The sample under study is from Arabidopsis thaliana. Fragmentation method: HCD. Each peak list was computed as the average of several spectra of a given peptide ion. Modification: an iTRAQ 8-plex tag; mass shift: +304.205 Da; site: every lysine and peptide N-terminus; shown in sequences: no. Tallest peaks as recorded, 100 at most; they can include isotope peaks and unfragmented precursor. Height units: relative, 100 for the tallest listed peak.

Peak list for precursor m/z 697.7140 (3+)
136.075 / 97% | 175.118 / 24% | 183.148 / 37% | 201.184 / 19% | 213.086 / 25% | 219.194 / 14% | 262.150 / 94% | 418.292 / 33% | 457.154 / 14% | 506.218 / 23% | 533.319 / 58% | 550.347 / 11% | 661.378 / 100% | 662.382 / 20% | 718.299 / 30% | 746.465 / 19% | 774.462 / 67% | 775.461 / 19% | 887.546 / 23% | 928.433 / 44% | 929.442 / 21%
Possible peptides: {"LDQLIYIPLPDEDSR": 0.99}
Formula: C87[13C]7H151N22[15N]O30
Order not fixed by the main ion series: Y6-I7, P8-L9, P10-D11, E12-D13
Peak identities:
136.075  immonium Y
175.118  y1
213.086  int. PD
262.150  y2
418.292  b1
457.154  int. PDED
506.218  y4
533.319  b2
661.378  b3
662.382  b3 M+1
718.299  y6
746.465  a4
774.462  b4
775.461  b4 M+1
887.546  b5
928.433  y8
929.442  y8 M+1